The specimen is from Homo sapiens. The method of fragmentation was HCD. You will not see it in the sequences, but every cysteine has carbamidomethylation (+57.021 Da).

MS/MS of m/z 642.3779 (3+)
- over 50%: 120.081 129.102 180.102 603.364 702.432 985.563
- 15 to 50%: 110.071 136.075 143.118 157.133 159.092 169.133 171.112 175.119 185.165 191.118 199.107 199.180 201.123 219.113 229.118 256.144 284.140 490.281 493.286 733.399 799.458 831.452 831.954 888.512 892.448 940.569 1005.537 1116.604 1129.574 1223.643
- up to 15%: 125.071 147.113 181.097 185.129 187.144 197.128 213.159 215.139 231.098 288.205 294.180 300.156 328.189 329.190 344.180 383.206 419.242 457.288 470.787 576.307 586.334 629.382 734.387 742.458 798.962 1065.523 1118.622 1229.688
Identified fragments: 175.119 is y1 +R, 288.205 is y2 +I, 419.242 is y3 +M, 490.281 is y4 +A, 603.364 is y5 +L, 702.432 is y6 +V, 888.512 is y7 +W, 985.563 is y8 +P, 493.286 is y8(2+), 1116.604 is y9 +M, 1229.688 is y10 +L, 199.107 is b2 +PT, 940.569 is b8, 470.787 is b8(2+), 586.334 is y5-17, 798.962 is y13-17(2+), 181.097 is b2-18, 294.180 is b3-18, 171.112 is a2, 157.133 is int. LA-28, 185.129 is int. LA, 185.165 is int. VL-28, 187.144 is int. TI-28, 197.128 is int. TI-18, 213.159 is int. VL, 215.139 is int. TI, 256.144 is int. PW-28, 284.140 is int. PW, 383.206 is int. PWV, 159.092 is imm. W
Suggested sequence: PTIKQKLMPWVLAMIR
Confidence: 99%
PTMs: none; Formula: C90H153N23O19S2; Error: -1.9 ppm; Protein: Glutathione S-transferase theta-1 (GSTT1, P30711); Organism: Homo sapiens; Neutral mass: 1924.112 Da; Residues whose order the peaks leave open: P1-T2, I3-K6